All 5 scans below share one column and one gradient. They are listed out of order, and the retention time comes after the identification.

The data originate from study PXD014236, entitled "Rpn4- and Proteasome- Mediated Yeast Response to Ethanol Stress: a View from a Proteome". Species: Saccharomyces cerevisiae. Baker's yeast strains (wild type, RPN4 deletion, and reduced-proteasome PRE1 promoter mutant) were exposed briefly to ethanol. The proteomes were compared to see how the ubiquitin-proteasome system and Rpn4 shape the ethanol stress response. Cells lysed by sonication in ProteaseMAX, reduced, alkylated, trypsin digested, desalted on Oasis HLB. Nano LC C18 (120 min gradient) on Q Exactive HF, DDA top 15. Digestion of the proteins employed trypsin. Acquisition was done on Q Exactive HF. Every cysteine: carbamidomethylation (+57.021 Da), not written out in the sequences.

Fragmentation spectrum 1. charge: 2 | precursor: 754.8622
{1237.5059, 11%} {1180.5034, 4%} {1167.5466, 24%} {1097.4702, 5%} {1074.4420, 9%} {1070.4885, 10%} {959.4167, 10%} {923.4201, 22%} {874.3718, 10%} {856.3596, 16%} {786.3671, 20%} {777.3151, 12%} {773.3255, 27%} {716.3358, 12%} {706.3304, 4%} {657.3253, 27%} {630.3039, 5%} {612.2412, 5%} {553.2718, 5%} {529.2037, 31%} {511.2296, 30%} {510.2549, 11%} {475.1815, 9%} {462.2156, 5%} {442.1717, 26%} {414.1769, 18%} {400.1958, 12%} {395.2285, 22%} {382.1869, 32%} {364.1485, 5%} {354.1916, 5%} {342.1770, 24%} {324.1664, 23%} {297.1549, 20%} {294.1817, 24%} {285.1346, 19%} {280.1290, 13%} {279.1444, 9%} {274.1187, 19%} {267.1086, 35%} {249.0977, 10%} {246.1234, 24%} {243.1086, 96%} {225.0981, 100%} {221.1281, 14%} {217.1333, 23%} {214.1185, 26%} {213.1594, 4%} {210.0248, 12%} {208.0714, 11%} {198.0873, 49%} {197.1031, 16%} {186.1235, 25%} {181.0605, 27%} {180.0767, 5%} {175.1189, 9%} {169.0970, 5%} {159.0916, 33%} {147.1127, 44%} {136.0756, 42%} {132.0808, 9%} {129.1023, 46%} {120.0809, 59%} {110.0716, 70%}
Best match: QNVPFHEFDTFK, secure, 99%
Matched peaks:
* 225.10 = b2-18
* 243.11 = b2
* 110.07 = Imm-H
* 120.08 = Imm-F
* 129.10 = y1-18
* 147.11 = y1
* 267.11 = HE internal
* 382.19 = PFH internal
* 529.20 = HEFD internal
* 511.23 = PFHE internal
* 657.33 = y5
* 773.33 = PFHEFD internal
* 214.12 = NV internal
* 186.12 = NV-28 internal
* 294.18 = y2
* 1167.55 = y9
* 342.18 = b3
* 324.17 = b3-18
* 395.23 = y3
* 923.42 = y7
* 786.37 = y6
* 285.13 = FH internal
* 414.18 = FHE internal
* 510.25 = y4
* 1070.49 = y8
* 249.10 = HE-18 internal
* 1097.47 = b9-17
* 462.22 = y7(2+)
* 364.15 = FDT internal
* 706.33 = b6-17
tR = 60.0 min

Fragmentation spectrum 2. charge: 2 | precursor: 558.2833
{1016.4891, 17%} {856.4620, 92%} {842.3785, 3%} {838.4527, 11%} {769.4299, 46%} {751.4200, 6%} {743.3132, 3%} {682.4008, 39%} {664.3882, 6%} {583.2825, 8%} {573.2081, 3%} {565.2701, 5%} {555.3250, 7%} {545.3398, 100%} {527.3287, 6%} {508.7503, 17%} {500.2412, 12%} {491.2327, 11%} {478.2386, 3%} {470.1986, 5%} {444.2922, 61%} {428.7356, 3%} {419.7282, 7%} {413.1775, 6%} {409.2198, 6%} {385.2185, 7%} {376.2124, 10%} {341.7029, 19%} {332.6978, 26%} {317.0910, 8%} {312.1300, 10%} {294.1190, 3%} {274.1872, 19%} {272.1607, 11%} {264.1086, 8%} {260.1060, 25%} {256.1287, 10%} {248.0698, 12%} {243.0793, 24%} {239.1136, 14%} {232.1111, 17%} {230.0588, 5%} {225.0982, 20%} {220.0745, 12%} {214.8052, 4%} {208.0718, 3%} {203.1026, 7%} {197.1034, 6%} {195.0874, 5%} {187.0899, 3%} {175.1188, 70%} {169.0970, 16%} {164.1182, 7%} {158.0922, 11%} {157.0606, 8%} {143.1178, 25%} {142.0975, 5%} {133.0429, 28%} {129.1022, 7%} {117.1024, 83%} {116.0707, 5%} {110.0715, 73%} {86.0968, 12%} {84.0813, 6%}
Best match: VCSSHTGLVR, secure, 99%
Matched peaks:
* 545.34 = y5
* 856.46 = y8
* 110.07 = Imm-H
* 175.12 = y1
* 444.29 = y4
* 769.43 = y7
* 682.40 = y6
* 133.04 = Imm-C(cam)
* 332.70 = y6-18(2+)
* 260.11 = b2
* 225.10 = SH internal
* 274.19 = y2
* 341.70 = y6(2+)
* 232.11 = a2
* 508.75 = y9(2+)
* 1016.49 = y9
* 239.11 = HT internal
* 220.07 = CS-28 internal
* 500.24 = y9-17(2+)
* 86.10 = Imm-L/I
* 248.07 = CS internal
* 272.16 = TGL internal
* 158.09 = y1-17
* 838.45 = y8-18
* 312.13 = SSH internal
* 376.21 = y7-18(2+)
* 385.22 = y7(2+)
* 419.73 = y8-18(2+)
* 527.33 = y5-18
* 664.39 = y6-18
* 409.22 = HTGL internal
* 751.42 = y7-18
* 413.18 = SSHT internal
* 197.10 = SH-28 internal
* 230.06 = CS-18 internal
* 428.74 = y8(2+)
* 294.12 = SSH-18 internal
* 842.38 = b8
tR = 22.6 min

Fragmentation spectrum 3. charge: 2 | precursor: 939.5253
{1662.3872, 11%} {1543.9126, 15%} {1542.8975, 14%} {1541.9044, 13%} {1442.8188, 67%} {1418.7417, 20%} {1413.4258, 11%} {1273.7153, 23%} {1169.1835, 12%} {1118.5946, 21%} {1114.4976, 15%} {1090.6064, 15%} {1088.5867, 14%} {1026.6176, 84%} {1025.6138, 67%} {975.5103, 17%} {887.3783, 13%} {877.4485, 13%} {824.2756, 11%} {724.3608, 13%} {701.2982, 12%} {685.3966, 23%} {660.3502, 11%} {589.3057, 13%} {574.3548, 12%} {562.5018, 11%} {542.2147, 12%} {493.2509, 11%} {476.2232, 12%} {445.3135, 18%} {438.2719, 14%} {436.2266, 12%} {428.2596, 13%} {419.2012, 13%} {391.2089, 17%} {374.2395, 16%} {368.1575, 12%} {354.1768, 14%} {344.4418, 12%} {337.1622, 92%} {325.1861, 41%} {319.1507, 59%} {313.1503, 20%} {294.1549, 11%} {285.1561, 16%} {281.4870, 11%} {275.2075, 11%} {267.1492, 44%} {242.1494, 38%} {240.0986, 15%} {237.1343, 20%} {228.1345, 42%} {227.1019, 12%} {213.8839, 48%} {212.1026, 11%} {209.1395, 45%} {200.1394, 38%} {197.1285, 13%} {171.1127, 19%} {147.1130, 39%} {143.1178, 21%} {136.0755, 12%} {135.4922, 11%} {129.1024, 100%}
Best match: QAHVGIALLNGTEEGLKK, secure, 99%
Matched peaks:
* 129.10 = y1-18
* 337.16 = b3
* 1442.82 = y14
* 319.15 = b3-18
* 147.11 = y1
* 242.15 = GIA internal
* 445.31 = y4
* 975.51 = y9
* 285.16 = LNG internal
* 1088.59 = y10
* 589.31 = b6-17
* 419.20 = b4-17
* 436.23 = b4
* 574.35 = y5
* 476.22 = b5-17
* 294.15 = HVG internal
* 660.35 = b7-17
* 275.21 = y2
* 493.25 = b5
tR = 50.8 min

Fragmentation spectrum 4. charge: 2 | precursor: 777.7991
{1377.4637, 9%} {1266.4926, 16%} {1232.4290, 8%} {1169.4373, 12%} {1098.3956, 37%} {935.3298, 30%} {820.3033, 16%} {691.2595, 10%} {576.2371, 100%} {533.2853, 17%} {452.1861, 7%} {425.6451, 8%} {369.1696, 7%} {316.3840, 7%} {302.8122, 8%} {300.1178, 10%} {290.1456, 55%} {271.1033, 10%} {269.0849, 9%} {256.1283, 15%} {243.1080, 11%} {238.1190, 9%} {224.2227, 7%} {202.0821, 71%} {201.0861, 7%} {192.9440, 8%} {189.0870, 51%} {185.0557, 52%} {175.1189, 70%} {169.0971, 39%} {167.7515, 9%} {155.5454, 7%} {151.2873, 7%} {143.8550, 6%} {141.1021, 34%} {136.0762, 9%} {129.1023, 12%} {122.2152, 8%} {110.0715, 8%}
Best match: NSSPAYDEDGNDDR, secure, 99%
Matched peaks:
* 576.24 = y5
* 202.08 = b2
* 175.12 = y1
* 290.15 = y2
* 185.06 = b2-17
* 169.10 = PA internal
* 1098.40 = y9
* 141.10 = PA-28 internal
* 935.33 = y8
* 1266.49 = y11
* 820.30 = y7
* 256.13 = SPA internal
* 1169.44 = y10
* 271.10 = b3-18
* 691.26 = y6
* 136.08 = Imm-Y
* 238.12 = SPA-18 internal
tR = 25.6 min

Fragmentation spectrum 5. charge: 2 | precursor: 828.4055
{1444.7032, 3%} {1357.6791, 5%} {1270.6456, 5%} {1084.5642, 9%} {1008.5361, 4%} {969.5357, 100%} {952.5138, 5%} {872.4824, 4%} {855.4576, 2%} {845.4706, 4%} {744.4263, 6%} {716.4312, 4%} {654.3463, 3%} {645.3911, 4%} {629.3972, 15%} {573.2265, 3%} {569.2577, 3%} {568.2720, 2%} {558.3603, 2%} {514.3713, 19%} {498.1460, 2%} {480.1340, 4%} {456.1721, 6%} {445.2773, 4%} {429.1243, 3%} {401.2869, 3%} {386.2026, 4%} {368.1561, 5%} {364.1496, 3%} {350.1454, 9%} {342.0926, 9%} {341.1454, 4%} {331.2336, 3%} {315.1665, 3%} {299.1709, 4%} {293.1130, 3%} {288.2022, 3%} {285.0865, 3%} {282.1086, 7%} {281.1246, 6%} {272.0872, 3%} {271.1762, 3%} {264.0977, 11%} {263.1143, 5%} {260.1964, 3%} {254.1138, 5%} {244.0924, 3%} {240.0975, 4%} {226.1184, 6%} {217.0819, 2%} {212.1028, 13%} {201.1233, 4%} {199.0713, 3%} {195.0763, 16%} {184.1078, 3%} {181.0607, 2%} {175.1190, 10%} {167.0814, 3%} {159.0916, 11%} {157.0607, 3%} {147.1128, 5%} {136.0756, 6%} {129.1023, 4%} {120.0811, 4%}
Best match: NPSSWDPQDDLLLR, secure, 99%
Matched peaks:
* 969.54 = y8
* 514.37 = y4
* 195.08 = b2-17
* 629.40 = y5
* 212.10 = b2
* 159.09 = Imm-W
* 175.12 = y1
* 1084.56 = y9
* 282.11 = b3-17
* 281.12 = b3-18
* 226.12 = PQ internal
* 744.43 = y6
* 456.17 = DPQD internal
* 1270.65 = y10
* 1357.68 = y11
* 952.51 = y8-17
* 368.16 = b4-18
* 341.15 = DPQ internal
* 872.48 = y7
* 288.20 = y2
* 569.26 = PQDDL internal
* 401.29 = y3
* 184.11 = a2
* 573.23 = PSSWD internal
* 271.18 = y2-17
* 244.09 = QD internal
* 1444.70 = y12
* 855.46 = y7-17
tR = 81.1 min